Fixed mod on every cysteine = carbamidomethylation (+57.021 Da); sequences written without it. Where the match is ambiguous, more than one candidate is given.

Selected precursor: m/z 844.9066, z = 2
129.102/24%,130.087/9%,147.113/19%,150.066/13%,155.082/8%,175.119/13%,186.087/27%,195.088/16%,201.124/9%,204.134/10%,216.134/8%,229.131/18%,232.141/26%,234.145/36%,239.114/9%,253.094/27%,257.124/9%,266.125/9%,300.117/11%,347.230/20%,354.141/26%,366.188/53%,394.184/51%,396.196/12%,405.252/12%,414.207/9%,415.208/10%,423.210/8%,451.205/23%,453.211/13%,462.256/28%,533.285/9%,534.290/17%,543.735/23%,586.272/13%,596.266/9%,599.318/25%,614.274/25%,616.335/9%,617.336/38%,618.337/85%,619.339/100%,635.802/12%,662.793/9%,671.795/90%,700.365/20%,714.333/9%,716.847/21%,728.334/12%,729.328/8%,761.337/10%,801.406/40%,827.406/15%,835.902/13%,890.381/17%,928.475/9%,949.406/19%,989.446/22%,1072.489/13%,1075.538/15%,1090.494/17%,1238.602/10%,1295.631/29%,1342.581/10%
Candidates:
1. GAGAHGYFEVTHDISK: 99%
Modified residues: none
Explained intensity: 61%
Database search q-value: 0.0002
Organism: Caenorhabditis elegans
Peak labels: 671.795 is b13^2+; 366.188 is a5; 394.184 is b5; 234.145 is y2; 1295.631 is y11; 462.256 is y4; 253.094 is int HD; 186.087 is b3; 354.141 is int THD; 614.274 is b7; 599.318 is y5; 129.102 is y1-H2O; 451.205 is b6; 989.446 is b10; 716.847 is y12^2+; 700.365 is y6; 347.230 is y3; 147.113 is y1; 229.131 is a4; 890.381 is b9; 1090.494 is b11; 195.088 is int HG; 1075.538 is y9; 453.211 is int VTHD; 835.902 is precursor-H2O^2+; 586.272 is a7; 1072.489 is b11-H2O; 728.334 is b14^2+; 761.337 is b8; 1342.581 is b13; 1238.602 is y10; 662.793 is b13-H2O^2+; 130.087 is y1-NH3; 266.125 is int GAH; 257.124 is b4; 928.475 is y8; 201.124 is int VT; 239.114 is b4-H2O; 423.210 is a6; 216.134 is y2-H2O

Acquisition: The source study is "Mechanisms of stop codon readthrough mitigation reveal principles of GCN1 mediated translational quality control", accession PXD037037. The study covers Caenorhabditis elegans and Homo sapiens. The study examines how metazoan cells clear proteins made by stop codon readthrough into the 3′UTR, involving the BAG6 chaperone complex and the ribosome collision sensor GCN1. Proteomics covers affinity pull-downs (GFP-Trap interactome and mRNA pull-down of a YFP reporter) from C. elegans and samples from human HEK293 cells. Digest: trypsin. Acquisition details: instrument Q Exactive HF, fragmentation HCD.